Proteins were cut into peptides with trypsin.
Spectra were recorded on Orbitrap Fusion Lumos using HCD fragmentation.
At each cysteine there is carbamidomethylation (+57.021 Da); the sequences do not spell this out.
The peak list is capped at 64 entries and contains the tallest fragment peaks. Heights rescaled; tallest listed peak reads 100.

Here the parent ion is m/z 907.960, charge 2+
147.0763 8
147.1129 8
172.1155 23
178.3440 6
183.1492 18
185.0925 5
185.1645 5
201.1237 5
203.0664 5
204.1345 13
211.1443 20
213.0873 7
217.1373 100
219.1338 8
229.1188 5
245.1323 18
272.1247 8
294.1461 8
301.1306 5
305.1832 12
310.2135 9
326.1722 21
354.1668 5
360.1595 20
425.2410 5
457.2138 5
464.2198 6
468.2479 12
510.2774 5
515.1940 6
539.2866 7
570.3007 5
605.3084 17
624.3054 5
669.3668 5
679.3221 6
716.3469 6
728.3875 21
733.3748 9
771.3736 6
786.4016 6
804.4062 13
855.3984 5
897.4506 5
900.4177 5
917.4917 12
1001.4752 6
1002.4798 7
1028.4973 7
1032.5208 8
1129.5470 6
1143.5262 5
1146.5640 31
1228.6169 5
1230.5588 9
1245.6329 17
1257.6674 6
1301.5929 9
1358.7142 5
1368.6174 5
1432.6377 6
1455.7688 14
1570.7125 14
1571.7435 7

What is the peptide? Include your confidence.
MIDPLVNDLAQHYTGK
Match probability: 0.99
Also possible: -

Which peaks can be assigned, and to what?
147.1129 is y1 | 204.1345 is y2 | 305.1832 is y3 | 468.2479 is y4 | 605.3084 is y5 | 733.3748 is y6 | 804.4062 is y7 | 917.4917 is y8 | 1032.5208 is y9 | 1146.5640 is y10 | 1245.6329 is y11 | 1358.7142 is y12 | 1455.7688 is y13 | 728.3875 is y13(2+) | 245.1323 is b2 | 360.1595 is b3 | 457.2138 is b4 | 570.3007 is b5 | 669.3668 is b6 | 716.3469 is y6-NH3 | 786.4016 is y7-H2O | 1129.5470 is y10-NH3 | 1228.6169 is y11-NH3 | 217.1373 is a2 | 183.1492 is int(PL-CO) | 185.0925 is int(DP-CO) | 201.1237 is int(ID-CO) | 211.1443 is int(PL) | 213.0873 is int(DP) | 229.1188 is int(ID) | 301.1306 is int(HY) | 310.2135 is int(PLV) | 326.1722 is int(IDP) | 425.2410 is int(DPLV) | 539.2866 is int(PLVND)

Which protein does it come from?
Thioredoxin M2, chloroplastic (TRXM2, Q9SEU8), residues 115 to 130; number of other genes with the same peptide: 4.

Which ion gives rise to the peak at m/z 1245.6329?
The identity of the m/z 1245.6329 peak is y11: the last 11 residues (VNDLAQHYTGK), charge 1+.